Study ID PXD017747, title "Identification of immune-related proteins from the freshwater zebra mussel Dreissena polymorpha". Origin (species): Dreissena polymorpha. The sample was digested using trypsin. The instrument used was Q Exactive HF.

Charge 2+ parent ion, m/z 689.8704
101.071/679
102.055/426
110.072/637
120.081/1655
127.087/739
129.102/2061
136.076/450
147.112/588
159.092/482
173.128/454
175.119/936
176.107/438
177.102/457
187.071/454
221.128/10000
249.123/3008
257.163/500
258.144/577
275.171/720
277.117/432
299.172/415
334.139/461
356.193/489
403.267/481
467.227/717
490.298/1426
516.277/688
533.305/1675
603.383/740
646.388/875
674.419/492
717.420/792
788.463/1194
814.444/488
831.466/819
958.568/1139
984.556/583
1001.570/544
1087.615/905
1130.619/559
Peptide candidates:
#1 TFEGLNAISK(carb)QK: 0.55
#2 other: 0.45
Peak assignments:
101.071  immonium Q
102.055  immonium E
120.081  immonium F
129.102  y1-H2O
147.112  y1
187.071  int EG
221.128  a2
249.123  b2
257.163  y2-H2O
258.144  y2-NH3
275.171  y2
277.117  int FE
299.172  int LNA
334.139  int FEG
356.193  int GLNA
516.277  y4-NH3
533.305  y4
646.388  y5
717.420  y6
814.444  y7-NH3
831.466  y7
984.556  y9-NH3
1001.570  y9
1130.619  y10